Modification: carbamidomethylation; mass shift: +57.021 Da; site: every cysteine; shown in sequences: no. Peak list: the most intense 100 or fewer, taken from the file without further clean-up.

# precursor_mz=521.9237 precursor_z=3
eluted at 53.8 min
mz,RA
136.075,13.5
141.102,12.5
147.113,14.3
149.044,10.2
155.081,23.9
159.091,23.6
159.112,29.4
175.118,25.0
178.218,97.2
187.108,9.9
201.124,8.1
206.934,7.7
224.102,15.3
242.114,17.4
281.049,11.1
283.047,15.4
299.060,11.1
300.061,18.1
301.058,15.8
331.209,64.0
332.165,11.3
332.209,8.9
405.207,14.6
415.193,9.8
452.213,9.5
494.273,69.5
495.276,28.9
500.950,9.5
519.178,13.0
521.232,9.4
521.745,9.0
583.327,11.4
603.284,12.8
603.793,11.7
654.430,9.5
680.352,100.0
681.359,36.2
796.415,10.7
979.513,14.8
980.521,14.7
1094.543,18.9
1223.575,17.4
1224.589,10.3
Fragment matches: y1 = 175.12 | y3 = 331.21 | y4 = 494.27 | y5 = 680.35 | y7 = 979.51 | y8 = 1094.54 | y9 = 1223.58 | b2 = 155.08 | b3 = 242.11 | y5-NH3 2+ = 332.17 | y9-H2O 2+ = 603.28 | b3-H2O = 224.10 | b5-H2O = 452.21 | int SV-CO = 159.11 | int SV = 187.11 | int DGK(+114.04) = 415.19 | Imm-Y = 136.08 | Imm-W = 159.09 | y3 13C = 332.21 | y4 13C = 495.28 | y5 13C = 681.36 | y7 13C = 980.52
ID: GPSVEDGK(+114.04)WYGVR - 99%
Modified residues: a diglycine remnant of ubiquitin on K8 | Formula: C69H102N20O22 | Matched intensity: 63% | Cleavages seen: 9 of 12 | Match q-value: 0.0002 | Order taken from the database: G1-P2, G7-K8, G11-V12

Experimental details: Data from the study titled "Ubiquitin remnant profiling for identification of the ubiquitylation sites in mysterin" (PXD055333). The origin of the sample is Homo sapiens. Recorded for this sample: strain: HEK293T; material: cells; genotype: mysterin ATPase mutant (K2426A/K2775A) overexpression; extract: K-ε-GG ubiquitin remnant peptide enrichment. enzyme=trypsin. Acquisition details: instrument Orbitrap Fusion Lumos, fragmentation HCD.